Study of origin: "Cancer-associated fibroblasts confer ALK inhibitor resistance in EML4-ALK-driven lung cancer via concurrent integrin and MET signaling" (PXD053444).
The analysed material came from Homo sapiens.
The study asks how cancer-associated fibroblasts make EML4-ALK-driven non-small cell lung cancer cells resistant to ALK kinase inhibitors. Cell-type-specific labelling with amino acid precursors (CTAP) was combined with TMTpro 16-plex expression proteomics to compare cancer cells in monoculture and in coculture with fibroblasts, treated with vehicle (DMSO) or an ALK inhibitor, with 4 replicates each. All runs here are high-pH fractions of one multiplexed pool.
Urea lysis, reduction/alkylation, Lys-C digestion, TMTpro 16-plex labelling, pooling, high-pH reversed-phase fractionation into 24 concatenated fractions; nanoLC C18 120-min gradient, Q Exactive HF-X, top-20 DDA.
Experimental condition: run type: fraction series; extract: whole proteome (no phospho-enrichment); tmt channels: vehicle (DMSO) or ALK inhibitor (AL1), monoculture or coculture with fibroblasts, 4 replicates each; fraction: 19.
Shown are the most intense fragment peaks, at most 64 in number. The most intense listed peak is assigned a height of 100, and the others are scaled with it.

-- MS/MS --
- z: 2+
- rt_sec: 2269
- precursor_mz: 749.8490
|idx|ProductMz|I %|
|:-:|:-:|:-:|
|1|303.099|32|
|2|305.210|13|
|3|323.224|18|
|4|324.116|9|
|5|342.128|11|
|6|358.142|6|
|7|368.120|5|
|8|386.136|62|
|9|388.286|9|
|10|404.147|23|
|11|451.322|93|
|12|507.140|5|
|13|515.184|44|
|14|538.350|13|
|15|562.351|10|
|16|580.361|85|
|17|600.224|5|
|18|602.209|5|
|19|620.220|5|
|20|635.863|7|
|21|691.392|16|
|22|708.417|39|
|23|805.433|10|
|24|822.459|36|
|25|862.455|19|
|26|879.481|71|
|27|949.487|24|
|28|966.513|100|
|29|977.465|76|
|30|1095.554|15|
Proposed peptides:
#1 [Acetyl]-METESGNQEK[TMTpro]: 0.90
Formula: C54[13C]7H100N14[15N]2O25S
Mass error: -7.2 ppm
Explained intensity: 81%
Backbone bonds with an ion: 8 of 9
Protein match: La-related protein 7 (LARP7, Q4G0J3)
Taxon: Homo sapiens
Neutral mass: 1497.683 Da
Order not fixed by the main ion series: M1-E2
Labelled peaks:
b2 303.099
tag ion 305.210
b3-H2O 386.136
b3 404.147
y1 451.322
b4-H2O 515.184
y2-H2O 562.351
y2 580.361
b5-H2O 602.209
b5 620.220
y3-NH3 691.392
y3 708.417
y4-NH3 805.433
y4 822.459
y5-NH3 862.455
y5 879.481
y6-NH3 949.487
y6 966.513
y7 1095.554